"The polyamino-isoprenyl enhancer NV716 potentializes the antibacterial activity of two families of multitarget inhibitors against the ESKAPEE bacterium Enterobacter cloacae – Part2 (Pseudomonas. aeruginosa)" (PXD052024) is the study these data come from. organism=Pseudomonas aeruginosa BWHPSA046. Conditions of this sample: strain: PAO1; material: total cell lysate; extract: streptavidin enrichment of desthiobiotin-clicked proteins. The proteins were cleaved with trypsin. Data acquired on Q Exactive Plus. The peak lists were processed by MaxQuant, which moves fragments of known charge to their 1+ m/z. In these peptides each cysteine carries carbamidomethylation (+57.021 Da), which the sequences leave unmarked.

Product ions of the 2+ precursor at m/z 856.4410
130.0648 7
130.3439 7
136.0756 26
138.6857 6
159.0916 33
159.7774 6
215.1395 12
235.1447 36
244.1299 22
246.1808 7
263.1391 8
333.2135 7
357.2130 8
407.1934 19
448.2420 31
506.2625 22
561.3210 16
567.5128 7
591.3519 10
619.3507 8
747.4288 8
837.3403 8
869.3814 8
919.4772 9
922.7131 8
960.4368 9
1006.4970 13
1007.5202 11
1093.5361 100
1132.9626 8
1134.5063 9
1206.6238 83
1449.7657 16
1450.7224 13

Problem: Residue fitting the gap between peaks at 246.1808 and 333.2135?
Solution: Observed difference: 87.0327. Matching residue: serine (S). Residue mass: 87.0320.

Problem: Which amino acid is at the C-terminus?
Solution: K, that is, lysine.

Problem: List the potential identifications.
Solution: VYSGVLSSGDSVLN(+0.98)SVK
How sure: very strong, 99%
Next best: none

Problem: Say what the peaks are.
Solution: [(246.1808, "y2 +VK"), (333.2135, "y3 +S"), (448.2420, "y4 +N(+0.98)"), (561.3210, "y5 +L"), (747.4288, "y7 +SV"), (919.4772, "y9 +GD"), (1006.4970, "y10 +S"), (1093.5361, "y11 +S"), (1206.6238, "y12 +L"), (1449.7657, "y15 +SGV"), (263.1391, "b2 +VY"), (407.1934, "b4 +SG"), (506.2625, "b5 +V"), (619.3507, "b6 +L"), (235.1447, "a2"), (591.3519, "a6"), (244.1299, "int. SGV"), (357.2130, "int. SGVL"), (136.0756, "imm(Y)")]

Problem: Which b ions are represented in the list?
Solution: b2, b4, b5 and b6.

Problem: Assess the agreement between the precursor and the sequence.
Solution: Taking 856.4411 as the calculated m/z, the error equals -0.1 ppm.

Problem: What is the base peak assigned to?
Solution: What appears at m/z 1093.5361 is y11, namely the last 11 residues (SSGDSVLNSVK), charge 1+.

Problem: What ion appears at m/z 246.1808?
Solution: The peak at m/z 246.1808 is the ion y2, which here means the last 2 residues (VK), charge 1+.